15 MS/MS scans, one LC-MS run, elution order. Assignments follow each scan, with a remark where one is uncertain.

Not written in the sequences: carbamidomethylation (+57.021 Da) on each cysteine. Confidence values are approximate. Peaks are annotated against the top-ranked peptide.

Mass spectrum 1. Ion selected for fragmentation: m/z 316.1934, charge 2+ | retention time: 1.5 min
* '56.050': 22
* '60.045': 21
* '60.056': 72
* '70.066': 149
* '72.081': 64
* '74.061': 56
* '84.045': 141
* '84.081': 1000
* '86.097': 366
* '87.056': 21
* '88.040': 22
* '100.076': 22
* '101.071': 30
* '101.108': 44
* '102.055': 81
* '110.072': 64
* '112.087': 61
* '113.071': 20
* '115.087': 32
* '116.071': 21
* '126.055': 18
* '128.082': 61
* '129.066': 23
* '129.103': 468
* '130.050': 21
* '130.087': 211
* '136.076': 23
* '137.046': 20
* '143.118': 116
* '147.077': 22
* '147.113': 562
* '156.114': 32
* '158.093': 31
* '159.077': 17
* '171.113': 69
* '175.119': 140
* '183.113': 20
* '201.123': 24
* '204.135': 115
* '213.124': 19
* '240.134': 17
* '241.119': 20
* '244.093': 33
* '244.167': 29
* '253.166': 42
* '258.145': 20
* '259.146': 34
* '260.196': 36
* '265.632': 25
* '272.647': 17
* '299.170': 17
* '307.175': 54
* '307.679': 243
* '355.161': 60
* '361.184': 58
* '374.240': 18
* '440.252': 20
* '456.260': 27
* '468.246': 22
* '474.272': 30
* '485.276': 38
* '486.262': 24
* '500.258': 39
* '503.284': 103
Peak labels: 74.06 -> a1+, 84.08 -> Imm-K-NH3, 86.10 -> Imm-L/I, 101.11 -> Imm-K, 129.10 -> y1-H2O+, 130.09 -> y1-NH3+, 147.11 -> y1+, 260.20 -> y2+, 307.68 -> parent-NH3++, 485.28 -> b6+
Possible peptides:
1. TAAGAIK (likely)

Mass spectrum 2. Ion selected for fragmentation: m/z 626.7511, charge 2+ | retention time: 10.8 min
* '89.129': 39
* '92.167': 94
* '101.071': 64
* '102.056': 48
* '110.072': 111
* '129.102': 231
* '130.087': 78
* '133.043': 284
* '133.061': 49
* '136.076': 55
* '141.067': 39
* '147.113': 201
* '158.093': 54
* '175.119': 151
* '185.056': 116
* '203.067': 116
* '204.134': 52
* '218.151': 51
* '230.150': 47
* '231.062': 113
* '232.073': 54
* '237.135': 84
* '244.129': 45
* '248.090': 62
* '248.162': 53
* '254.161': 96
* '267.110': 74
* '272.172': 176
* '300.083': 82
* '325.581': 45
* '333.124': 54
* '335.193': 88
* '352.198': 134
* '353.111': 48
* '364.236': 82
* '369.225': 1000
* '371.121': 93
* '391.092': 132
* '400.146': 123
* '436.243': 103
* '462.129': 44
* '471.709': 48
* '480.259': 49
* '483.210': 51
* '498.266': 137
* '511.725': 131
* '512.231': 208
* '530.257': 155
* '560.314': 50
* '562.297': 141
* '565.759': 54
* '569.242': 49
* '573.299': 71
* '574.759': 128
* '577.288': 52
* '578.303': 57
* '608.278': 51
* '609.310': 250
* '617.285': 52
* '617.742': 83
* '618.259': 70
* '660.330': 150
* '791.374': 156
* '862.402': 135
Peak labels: 110.07 -> Imm-H, 129.10 -> y1-H2O+, 130.09 -> y1-NH3+, 133.04 -> Imm-C(cam), 147.11 -> y1+, 203.07 -> a2+, 230.15 -> y2-H2O+, 231.06 -> b2+, 248.16 -> y2+, 335.19 -> y3+, 391.09 -> b3+, 436.24 -> y4+, 462.13 -> b4+, 511.73 -> y9++, 569.24 -> y10++, 573.30 -> y5+, 617.74 -> parent-H2O++, 660.33 -> y6+, 791.37 -> y7+, 862.40 -> y8+
Possible peptides:
1. DDCAMSHTSTK (near certain)
Intensity explained: 34%
Residues the ladder does not order: none

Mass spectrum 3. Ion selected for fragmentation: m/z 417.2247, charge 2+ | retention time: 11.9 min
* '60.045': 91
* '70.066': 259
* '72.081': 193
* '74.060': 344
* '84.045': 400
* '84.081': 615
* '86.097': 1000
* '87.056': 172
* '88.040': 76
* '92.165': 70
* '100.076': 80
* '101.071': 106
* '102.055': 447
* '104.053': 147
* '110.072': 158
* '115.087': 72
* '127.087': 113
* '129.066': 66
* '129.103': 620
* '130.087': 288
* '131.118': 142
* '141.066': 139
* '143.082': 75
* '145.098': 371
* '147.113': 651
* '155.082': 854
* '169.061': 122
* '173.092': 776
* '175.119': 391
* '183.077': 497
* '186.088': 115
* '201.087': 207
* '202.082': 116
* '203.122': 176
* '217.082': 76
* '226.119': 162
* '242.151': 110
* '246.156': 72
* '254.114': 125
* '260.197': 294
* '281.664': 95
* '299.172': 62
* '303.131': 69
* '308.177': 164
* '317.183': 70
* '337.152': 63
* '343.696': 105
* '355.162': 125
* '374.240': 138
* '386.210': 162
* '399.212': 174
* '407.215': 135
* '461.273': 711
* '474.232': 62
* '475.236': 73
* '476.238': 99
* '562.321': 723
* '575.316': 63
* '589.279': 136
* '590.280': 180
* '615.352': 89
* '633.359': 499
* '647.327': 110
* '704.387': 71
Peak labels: 60.05 -> Imm-S, 74.06 -> Imm-T, 84.05 -> Imm-E-H2O, 84.08 -> Imm-K-NH3, 86.10 -> Imm-L/I, 87.06 -> Imm-N, 102.06 -> a1+, 115.09 -> internal AA-CO, 129.10 -> y1-H2O+, 130.09 -> y1-NH3+, 143.08 -> internal AA, 147.11 -> y1+, 173.09 -> a2+, 183.08 -> b2-H2O+, 201.09 -> b2+, 202.08 -> internal SN, 254.11 -> b3-H2O+, 260.20 -> y2+, 281.66 -> y5++, 303.13 -> internal TSN, 308.18 -> y6-H2O++, 317.18 -> y6++, 343.70 -> y7-H2O++, 355.16 -> b4-H2O+, 374.24 -> y3+, 461.27 -> y4+, 562.32 -> y5+, 615.35 -> y6-H2O+, 633.36 -> y6+
Possible peptides:
1. EAATSNLK (near certain)
Intensity explained: 64%
Residues the ladder does not order: E1-A2

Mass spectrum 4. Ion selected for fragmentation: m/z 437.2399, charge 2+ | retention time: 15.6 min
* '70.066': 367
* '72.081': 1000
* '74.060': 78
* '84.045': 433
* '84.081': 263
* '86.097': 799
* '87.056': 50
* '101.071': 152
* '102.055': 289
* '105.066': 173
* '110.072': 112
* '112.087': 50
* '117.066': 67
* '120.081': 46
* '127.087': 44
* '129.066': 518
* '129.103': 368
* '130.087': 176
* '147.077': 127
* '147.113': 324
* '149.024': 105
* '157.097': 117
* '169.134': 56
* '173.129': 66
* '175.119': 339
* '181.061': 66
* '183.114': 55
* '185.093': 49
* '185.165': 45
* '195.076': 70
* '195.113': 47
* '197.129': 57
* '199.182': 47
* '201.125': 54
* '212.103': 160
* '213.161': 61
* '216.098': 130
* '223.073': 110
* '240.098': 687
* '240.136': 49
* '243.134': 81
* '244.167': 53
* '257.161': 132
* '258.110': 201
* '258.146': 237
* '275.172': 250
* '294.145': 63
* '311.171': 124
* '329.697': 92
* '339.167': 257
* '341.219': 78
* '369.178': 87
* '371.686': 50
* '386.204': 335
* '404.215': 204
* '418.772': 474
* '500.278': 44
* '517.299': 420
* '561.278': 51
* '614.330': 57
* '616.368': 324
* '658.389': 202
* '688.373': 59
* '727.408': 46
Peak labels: 72.08 -> Imm-V, 84.05 -> Imm-E-H2O, 84.08 -> Imm-K-NH3, 86.10 -> Imm-L/I, 101.07 -> Imm-Q, 102.06 -> a1+, 129.10 -> y1-H2O+, 130.09 -> y1-NH3+, 147.11 -> y1+, 185.17 -> internal VL-CO, 213.16 -> internal VL, 240.10 -> b2-H2O+, 243.13 -> internal LE, 257.16 -> y2-H2O+, 258.11 -> b2+, 258.15 -> y2-NH3+, 275.17 -> y2+, 339.17 -> b3-H2O+, 341.22 -> internal QVL, 386.20 -> y3-H2O+, 404.22 -> y3+, 500.28 -> y4-NH3+, 517.30 -> y4+, 616.37 -> y5+
Possible peptides:
1. EQVLEQK (near certain)
Intensity explained: 61%
Residues the ladder does not order: E1-Q2

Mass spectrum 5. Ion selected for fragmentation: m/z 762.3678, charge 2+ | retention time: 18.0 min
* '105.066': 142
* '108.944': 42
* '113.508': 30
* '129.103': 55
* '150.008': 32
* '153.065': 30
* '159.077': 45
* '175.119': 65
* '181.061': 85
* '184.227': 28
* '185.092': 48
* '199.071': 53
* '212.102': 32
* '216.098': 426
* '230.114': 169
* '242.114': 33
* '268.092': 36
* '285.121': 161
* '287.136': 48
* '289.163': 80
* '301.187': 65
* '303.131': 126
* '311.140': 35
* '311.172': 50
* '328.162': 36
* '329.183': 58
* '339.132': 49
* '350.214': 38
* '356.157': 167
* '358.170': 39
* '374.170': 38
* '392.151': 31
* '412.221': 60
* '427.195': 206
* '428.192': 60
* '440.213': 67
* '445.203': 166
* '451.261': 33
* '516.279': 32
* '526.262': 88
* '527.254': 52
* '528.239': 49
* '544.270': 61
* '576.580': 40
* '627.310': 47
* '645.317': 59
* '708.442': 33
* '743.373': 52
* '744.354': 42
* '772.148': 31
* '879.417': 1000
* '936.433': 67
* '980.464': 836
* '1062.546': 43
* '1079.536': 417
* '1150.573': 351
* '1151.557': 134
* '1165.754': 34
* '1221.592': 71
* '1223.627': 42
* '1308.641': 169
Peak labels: 159.08 -> internal SA, 175.12 -> y1+, 185.09 -> internal PS, 199.07 -> b2-NH3+, 212.10 -> internal SAA-H2O, 216.10 -> b2+, 230.11 -> internal SAA, 285.12 -> b3-H2O+, 287.14 -> internal QSA, 303.13 -> b3+, 329.18 -> internal SAAV, 356.16 -> b4-H2O+, 358.17 -> internal QSAA, 374.17 -> b4+, 427.20 -> b5-H2O+, 440.21 -> y9++, 445.20 -> b5+, 516.28 -> a6+, 526.26 -> b6-H2O+, 544.27 -> b6+, 627.31 -> b7-H2O+, 645.32 -> b7+, 879.42 -> y9+, 980.46 -> y10+, 1079.54 -> y11+, 1150.57 -> y12+, 1308.64 -> y14+
Possible peptides:
1. SQSAAVTPSSSTSSAR (very likely)
Intensity explained: 74%
Residues the ladder does not order: S1-Q2, P8-A15

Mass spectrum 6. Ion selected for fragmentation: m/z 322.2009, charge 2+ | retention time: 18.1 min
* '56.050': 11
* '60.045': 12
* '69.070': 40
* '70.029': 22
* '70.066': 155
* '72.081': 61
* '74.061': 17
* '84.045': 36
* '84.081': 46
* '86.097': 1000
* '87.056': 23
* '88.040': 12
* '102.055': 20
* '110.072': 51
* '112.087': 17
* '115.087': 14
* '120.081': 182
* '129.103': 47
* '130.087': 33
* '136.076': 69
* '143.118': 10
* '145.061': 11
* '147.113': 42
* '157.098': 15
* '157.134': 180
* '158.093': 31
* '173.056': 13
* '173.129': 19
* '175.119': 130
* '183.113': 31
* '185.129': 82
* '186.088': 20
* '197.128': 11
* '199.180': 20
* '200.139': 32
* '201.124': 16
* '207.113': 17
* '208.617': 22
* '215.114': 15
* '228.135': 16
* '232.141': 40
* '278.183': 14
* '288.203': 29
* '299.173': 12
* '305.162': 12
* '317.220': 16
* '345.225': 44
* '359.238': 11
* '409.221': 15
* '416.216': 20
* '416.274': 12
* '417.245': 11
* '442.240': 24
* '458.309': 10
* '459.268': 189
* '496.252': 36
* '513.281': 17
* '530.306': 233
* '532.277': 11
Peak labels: 72.08 -> Imm-V, 86.10 -> Imm-L/I, 112.09 -> Imm-R-NH3, 157.13 -> a2+, 158.09 -> y1-NH3+, 175.12 -> y1+, 185.13 -> b2+, 186.09 -> internal AGG, 228.14 -> internal GAV, 299.17 -> b4+, 345.23 -> y3+, 442.24 -> y5-NH3+, 459.27 -> y5+, 513.28 -> y6-NH3+, 530.31 -> y6+
Possible peptides:
1. IAGGAVR (likely)

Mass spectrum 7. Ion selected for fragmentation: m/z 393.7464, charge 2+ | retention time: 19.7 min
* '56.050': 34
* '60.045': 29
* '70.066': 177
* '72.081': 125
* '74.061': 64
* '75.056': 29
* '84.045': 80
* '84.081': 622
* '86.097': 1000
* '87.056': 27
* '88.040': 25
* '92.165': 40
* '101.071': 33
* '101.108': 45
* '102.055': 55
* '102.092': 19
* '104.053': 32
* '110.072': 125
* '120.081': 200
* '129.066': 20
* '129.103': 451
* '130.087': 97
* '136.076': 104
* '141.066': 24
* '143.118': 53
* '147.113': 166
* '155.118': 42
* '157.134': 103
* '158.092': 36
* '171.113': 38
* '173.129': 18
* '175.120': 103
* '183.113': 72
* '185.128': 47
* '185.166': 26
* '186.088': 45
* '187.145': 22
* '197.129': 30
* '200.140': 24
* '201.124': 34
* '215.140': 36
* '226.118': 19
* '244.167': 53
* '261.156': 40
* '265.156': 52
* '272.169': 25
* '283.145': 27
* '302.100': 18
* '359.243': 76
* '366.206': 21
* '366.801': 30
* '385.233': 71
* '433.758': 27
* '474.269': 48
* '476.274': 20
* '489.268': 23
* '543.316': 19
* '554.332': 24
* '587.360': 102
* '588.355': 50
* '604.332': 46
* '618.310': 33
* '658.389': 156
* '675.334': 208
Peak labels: 84.08 -> Imm-K-NH3, 86.10 -> Imm-L/I, 88.04 -> Imm-D, 101.11 -> a1+, 158.09 -> y1-NH3+, 175.12 -> y1+, 183.11 -> b2-NH3+, 200.14 -> b2+, 359.24 -> y3+, 385.23 -> parent-NH3++, 474.27 -> y4+, 587.36 -> y5+, 658.39 -> y6+
Possible peptides:
1. KALDLAR (likely)
2. KALDIAR (long shot)
These differ only by I and L, which have the same mass.

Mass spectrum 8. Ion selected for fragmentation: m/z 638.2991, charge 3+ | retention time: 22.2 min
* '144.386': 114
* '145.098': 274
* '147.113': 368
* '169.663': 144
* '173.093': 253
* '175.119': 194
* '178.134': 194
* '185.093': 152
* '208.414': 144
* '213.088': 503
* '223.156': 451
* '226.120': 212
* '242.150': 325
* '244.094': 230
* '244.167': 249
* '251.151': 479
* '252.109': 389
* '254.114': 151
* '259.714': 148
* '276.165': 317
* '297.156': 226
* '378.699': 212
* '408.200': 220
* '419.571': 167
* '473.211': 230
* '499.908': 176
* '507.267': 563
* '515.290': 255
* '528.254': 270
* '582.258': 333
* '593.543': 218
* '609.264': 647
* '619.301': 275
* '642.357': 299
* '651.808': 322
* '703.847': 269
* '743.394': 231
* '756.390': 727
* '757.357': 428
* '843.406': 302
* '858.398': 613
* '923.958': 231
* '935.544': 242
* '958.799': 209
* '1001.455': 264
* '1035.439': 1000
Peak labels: 145.10 -> a2+, 147.11 -> y1+, 173.09 -> b2+, 244.17 -> y2+, 378.70 -> y8++, 515.29 -> y5+, 528.25 -> y11++, 756.39 -> y8+, 757.36 -> b7+, 858.40 -> b8+
Possible peptides:
1. TASRPEDTPDSPSGPSSPK (very likely)
Intensity explained: 26%
Residues the ladder does not order: T1-A2, S3-D7, P9-S11, P12-G14, P15-S17

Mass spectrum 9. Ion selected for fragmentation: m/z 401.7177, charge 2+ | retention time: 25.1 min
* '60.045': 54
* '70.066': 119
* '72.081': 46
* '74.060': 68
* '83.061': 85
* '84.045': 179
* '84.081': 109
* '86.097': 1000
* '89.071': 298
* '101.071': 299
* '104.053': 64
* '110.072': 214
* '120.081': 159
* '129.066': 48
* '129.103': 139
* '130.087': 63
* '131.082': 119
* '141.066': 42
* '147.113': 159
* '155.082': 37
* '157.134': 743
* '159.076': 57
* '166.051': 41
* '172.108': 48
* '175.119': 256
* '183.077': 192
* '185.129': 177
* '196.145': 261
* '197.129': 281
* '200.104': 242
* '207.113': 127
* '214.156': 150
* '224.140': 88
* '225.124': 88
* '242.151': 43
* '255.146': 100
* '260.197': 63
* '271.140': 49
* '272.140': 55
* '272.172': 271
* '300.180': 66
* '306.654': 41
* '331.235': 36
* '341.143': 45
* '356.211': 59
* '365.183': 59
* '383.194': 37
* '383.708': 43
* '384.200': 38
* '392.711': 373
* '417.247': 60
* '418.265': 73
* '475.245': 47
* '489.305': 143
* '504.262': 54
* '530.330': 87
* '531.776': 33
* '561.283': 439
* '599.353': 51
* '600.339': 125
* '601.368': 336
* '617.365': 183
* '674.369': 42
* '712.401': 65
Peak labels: 70.07 -> Imm-P, 74.06 -> Imm-T, 84.05 -> Imm-Q-NH3, 86.10 -> Imm-L/I, 101.07 -> a1+, 104.05 -> Imm-M, 175.12 -> y1+, 214.16 -> a2+, 224.14 -> b2-H2O+, 225.12 -> b2-NH3+, 242.15 -> b2+, 255.15 -> y2-NH3+, 272.14 -> y5-H2O++, 272.17 -> y2+, 383.19 -> b4-NH3+, 392.71 -> parent-H2O++, 504.26 -> y4+, 561.28 -> y5+, 674.37 -> y6+
Possible peptides:
1. QLGTMPR (near certain)
Intensity explained: 41%
Residues the ladder does not order: T4-M5

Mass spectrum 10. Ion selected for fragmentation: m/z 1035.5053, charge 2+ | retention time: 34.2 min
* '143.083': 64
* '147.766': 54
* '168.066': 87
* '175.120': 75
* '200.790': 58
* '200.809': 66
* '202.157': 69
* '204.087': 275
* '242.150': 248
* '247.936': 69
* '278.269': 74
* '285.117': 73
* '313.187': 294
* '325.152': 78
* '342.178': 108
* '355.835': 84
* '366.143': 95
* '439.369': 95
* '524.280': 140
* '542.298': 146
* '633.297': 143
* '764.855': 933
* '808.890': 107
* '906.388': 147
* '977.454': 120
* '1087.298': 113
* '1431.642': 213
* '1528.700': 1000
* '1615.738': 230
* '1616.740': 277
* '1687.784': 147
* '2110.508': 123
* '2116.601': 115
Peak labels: 143.08 -> internal AA, 175.12 -> y1+, 242.15 -> b2+, 313.19 -> b3+, 342.18 -> internal QAAA, 524.28 -> b6-H2O+, 542.30 -> b6+, 633.30 -> y6+, 764.86 -> y16++, 906.39 -> y9+, 1431.64 -> y15+, 1528.70 -> y16+, 1615.74 -> y17+, 1616.74 -> y17+ 13C
Possible peptides:
1. IQAAASPPANATAASDTNAGDR (very likely)
Intensity explained: 68%
Residues the ladder does not order: I1-Q2, P8-A13, A14-D16, T17-D21

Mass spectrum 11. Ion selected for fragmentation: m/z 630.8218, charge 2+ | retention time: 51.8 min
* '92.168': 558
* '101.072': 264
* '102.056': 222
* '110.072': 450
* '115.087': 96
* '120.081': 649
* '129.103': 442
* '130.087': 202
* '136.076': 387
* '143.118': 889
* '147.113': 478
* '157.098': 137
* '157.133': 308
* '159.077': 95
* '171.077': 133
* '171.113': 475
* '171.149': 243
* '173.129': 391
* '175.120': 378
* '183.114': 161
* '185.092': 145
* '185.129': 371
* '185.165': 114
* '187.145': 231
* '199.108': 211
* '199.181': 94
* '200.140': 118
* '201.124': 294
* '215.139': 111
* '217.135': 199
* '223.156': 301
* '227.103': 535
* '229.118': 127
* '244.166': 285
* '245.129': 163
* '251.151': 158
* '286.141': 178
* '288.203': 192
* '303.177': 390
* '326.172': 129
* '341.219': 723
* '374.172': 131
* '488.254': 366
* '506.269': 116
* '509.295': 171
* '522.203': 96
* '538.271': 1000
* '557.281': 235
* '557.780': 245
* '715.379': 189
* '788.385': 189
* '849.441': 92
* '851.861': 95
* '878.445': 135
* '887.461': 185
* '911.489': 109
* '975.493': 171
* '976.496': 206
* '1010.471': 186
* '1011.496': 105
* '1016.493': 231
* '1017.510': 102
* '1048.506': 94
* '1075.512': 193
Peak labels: 101.07 -> Imm-Q, 102.06 -> Imm-E, 120.08 -> Imm-F, 175.12 -> y1+, 217.14 -> a2+, 245.13 -> b2+, 303.18 -> y2+, 374.17 -> b3+, 557.28 -> y9++, 557.78 -> y9++ 13C, 715.38 -> b6+, 788.39 -> y6+, 887.46 -> y7+, 1016.49 -> y8+
Possible peptides:
1. FPEVELQDQR (very likely)
Intensity explained: 22%
Residues the ladder does not order: E5-L6, Q7-D8
Probably co-isolated: GLDPYNM[Oxidation]LPPK (2+), giving 147.11 -> y1+, 171.11 -> b2+, 244.17 -> y2+, 286.14 -> b3+, 341.22 -> y3+, 878.45 -> y7+, 975.49 -> y8+

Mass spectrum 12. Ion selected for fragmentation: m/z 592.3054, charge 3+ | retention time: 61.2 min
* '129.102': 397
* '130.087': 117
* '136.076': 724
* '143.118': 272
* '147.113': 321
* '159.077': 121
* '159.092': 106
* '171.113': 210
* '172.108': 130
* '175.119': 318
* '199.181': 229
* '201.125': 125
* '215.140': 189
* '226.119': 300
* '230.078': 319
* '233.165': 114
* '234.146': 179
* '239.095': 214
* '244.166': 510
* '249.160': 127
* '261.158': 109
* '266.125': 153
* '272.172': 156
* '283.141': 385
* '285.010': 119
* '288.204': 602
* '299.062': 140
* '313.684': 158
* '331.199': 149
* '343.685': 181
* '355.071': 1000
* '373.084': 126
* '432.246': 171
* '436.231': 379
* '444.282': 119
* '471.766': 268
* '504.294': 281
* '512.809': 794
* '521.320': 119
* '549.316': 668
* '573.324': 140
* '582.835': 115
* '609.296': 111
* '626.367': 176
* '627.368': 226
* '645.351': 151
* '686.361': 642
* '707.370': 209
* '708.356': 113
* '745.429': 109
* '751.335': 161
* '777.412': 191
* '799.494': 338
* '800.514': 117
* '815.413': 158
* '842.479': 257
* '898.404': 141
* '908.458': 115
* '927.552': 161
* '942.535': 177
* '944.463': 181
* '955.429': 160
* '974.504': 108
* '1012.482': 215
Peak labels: 159.09 -> Imm-W, 175.12 -> y1+, 266.13 -> b2+, 283.14 -> internal PGQ, 288.20 -> y2+, 343.69 -> y5++, 436.23 -> b4+, 521.32 -> a5+, 549.32 -> b5+, 686.36 -> y5+, 815.41 -> y6+
Possible peptides:
1. HQVALPGQEEPWDIR (near certain)
Intensity explained: 24%
Residues the ladder does not order: H1-Q2, V3-A4, P6-E9, P11-D13

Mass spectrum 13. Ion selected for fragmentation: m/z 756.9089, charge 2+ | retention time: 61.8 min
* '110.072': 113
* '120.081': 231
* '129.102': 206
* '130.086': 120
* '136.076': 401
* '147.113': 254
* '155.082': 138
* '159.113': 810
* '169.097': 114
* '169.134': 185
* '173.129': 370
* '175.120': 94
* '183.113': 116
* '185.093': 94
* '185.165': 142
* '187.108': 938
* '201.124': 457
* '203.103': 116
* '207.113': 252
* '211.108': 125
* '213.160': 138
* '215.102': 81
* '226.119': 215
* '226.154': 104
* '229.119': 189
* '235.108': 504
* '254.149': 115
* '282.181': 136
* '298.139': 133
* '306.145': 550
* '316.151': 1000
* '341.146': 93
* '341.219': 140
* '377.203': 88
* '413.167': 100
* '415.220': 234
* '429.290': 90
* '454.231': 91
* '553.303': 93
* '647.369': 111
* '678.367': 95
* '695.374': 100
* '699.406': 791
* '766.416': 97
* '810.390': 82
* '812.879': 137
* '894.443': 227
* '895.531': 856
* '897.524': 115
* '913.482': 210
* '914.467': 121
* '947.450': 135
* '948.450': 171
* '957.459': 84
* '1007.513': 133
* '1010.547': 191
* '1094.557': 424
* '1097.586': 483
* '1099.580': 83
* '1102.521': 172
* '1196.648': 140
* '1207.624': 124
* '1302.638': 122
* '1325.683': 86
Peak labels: 129.10 -> y1-H2O+, 130.09 -> y1-NH3+, 136.08 -> Imm-Y, 147.11 -> y1+, 207.11 -> a2+, 235.11 -> b2+, 306.15 -> b3+, 377.20 -> y3+, 678.37 -> y6+, 894.44 -> y8+, 1007.51 -> y9+, 1094.56 -> y10+
Possible peptides:
1. YAALSLSETSLTEK (very likely)
Intensity explained: 22%
Residues the ladder does not order: Y1-A2, S7-E8, T9-L11, T12-E13
Probably co-isolated: SVEVSDPVPAGDLVK (2+), giving 187.11 -> b2+, 316.15 -> b3+, 415.22 -> b4+, 699.41 -> y7+, 895.53 -> y9+, 1010.55 -> y10+, 1097.59 -> y11+, 1196.65 -> y12+

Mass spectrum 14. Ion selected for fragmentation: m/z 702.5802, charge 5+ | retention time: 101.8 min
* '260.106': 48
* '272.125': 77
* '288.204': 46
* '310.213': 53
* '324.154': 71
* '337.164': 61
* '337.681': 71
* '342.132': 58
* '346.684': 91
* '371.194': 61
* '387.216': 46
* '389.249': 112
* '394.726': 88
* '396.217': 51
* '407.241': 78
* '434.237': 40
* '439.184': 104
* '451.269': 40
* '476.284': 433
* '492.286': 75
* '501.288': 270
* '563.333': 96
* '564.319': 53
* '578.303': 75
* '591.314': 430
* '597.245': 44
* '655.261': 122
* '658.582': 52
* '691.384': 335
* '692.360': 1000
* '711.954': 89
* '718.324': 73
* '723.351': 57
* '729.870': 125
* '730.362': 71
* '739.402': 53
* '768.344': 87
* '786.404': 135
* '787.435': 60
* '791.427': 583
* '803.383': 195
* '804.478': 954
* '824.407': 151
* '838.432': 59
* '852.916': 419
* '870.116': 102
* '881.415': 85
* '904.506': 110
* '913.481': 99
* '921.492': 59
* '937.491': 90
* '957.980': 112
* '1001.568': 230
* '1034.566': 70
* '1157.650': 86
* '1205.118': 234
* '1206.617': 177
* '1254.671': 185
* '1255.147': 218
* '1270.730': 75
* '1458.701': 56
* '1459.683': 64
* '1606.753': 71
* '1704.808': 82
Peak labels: 288.20 -> y2+, 310.21 -> internal VPI, 324.15 -> internal PPE, 337.16 -> internal QHA, 337.68 -> b6-NH3++, 342.13 -> internal PED, 346.68 -> y6++, 387.22 -> y7-H2O++, 389.25 -> y3+, 396.22 -> y7++, 407.24 -> internal HLGV, 439.18 -> internal PPED, 451.27 -> b8++, 476.28 -> y4+, 492.29 -> b4+, 501.29 -> y9++, 563.33 -> b5+, 564.32 -> b10++, 591.31 -> y5+, 655.26 -> internal PPEDSE, 691.38 -> b6+, 692.36 -> y6+, 729.87 -> b13++, 786.40 -> b14++, 787.44 -> b7-NH3+, 791.43 -> y7+, 804.48 -> b7+, 870.12 -> y24+++, 904.51 -> y8+, 1001.57 -> y9+, 1157.65 -> y11+, 1205.12 -> b22++, 1254.67 -> b23++, 1270.73 -> y12+, 1458.70 -> b13+
Possible peptides:
1. LIQHAQIPPEDSEIITNMAHLGVPIVTDSTLR (near certain)
Intensity explained: 70%
Residues the ladder does not order: L1-H4, P9-E10, D11-E13, I15-H20, L31-R32

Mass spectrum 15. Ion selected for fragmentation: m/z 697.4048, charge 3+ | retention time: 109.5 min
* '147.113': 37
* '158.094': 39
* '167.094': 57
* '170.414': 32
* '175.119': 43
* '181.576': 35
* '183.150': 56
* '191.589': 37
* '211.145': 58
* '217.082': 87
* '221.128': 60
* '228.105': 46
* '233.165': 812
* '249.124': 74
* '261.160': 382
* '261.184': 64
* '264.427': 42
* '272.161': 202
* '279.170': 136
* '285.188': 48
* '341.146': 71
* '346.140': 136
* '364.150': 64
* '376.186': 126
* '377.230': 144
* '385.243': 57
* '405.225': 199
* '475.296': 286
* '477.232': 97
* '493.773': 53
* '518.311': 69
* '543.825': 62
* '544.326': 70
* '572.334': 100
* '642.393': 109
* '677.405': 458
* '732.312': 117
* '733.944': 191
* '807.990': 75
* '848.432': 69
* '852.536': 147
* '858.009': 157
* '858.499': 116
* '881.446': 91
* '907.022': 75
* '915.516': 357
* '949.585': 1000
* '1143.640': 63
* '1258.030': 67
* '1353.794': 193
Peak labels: 158.09 -> y1-NH3+, 175.12 -> y1+, 183.15 -> internal LP-CO, 211.15 -> internal LP, 217.08 -> internal DT, 221.13 -> internal TF-CO, 233.17 -> a2+, 249.12 -> internal TF, 261.16 -> b2+, 346.14 -> internal DTF-H2O, 364.15 -> internal DTF, 376.19 -> b3+, 405.23 -> internal PLGH, 475.30 -> y9++, 477.23 -> b4+, 543.83 -> y10++, 544.33 -> y10++ 13C, 572.33 -> y11++, 642.39 -> y6+, 677.41 -> y13++, 733.94 -> y14++, 852.54 -> y8+, 858.01 -> y16++, 915.52 -> y17++, 949.59 -> y9+, 1353.79 -> y13+
Possible peptides:
1. FLDTFLPLGHPPLPGSLLR (near certain)
Intensity explained: 75%
Residues the ladder does not order: F1-L2, P7-L8, P12-L13, P14-L18

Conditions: Taxon: Mus musculus. Whole mouse brain lysed in SDC, reduced/alkylated, trypsin digested, HLB-SPE cleanup; Easy-nLC 1000 with 7 cm C18-AQ column, 12 or 120 min gradients, Q Exactive positive mode, top-15 DDA HCD. Conditions of this sample: material: brain tryptic digest; dose: 100 ng peptide injected. Digest: trypsin. Mass spectrometer: Q Exactive. Fragmentation method: HCD.